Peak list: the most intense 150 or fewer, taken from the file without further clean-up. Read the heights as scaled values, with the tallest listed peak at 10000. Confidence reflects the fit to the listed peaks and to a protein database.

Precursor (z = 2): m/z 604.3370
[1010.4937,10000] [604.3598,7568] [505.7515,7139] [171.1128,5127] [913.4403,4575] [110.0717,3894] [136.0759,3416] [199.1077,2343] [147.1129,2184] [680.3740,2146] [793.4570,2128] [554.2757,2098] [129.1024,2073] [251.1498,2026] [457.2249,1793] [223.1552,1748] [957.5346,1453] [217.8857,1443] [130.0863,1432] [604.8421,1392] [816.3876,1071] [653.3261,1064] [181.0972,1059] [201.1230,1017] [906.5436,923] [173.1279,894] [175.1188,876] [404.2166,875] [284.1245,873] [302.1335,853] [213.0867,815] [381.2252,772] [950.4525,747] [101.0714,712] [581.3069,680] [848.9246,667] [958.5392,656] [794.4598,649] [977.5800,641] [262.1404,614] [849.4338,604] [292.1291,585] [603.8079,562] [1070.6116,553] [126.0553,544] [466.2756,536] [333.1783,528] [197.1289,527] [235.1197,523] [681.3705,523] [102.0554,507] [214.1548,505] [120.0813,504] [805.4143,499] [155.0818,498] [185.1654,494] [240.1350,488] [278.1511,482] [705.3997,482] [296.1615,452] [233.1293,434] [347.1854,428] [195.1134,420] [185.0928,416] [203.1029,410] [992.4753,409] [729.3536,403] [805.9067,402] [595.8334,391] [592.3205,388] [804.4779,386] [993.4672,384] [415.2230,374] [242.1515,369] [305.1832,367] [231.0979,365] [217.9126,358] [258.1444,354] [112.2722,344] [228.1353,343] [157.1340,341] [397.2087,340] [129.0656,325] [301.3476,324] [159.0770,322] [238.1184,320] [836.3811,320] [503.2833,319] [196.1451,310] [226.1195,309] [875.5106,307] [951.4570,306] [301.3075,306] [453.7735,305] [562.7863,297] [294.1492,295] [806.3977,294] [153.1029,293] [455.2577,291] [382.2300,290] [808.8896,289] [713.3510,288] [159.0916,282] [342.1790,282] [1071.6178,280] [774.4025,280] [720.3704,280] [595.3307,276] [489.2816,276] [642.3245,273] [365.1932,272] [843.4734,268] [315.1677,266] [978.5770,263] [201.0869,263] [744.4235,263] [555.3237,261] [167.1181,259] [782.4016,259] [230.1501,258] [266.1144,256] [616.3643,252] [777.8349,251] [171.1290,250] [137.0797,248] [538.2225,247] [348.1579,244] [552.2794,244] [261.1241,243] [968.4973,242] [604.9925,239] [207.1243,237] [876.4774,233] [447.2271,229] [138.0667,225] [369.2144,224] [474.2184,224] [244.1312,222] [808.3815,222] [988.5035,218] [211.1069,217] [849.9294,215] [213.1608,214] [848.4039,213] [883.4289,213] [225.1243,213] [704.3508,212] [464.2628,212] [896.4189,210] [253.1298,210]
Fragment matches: y(1) = 147.1129, y(3) = 466.2756, y(4) = 581.3069, y(5) = 680.3740, y(6) = 793.4570, y(7) = 906.5436, y(7) 2+ = 453.7735, y(8) = 977.5800, b(2) = 231.0979, b(3) = 302.1335, b(4) = 415.2230, y(1)-H2O = 129.1024, y(1)-NH3 = 130.0863, b(2)-H2O = 213.0867, b(3)-H2O = 284.1245, b(4)-H2O = 397.2087, a(1) = 102.0554, a(2) = 203.1029, p-H2O 2+ = 595.3307, imm(Y) = 136.0759, imm(Y) 13C = 137.0797, p-H2O 2+ 13C = 595.8334, y(6) 13C = 794.4598, y(8) 13C = 978.5770
Possible peptides:
1. ETALLVDRYK: firm, 99%
Mods: none
Formula: C54H90N14O17
Mass error: -1.2 ppm
Intensity explained: 19%
Precursor neutral mass: 1206.659 Da
Order taken from the database: E1-T2, R8-Y9
Apparently also in the isolation window: TPPPYSVYER/2 at m/z 604.80, with y(1) = 175.1188, b(2) = 199.1077, b(3) = 296.1615, y(5) = 653.3261, y(6) = 816.3876, y(7) = 913.4403, y(8) = 1010.4937

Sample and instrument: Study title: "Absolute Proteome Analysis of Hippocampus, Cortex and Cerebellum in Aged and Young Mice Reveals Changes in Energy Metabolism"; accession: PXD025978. Taxonomy: Mus musculus. Cleaved with trypsin. How were the spectra acquired? On Q Exactive HF, using HCD.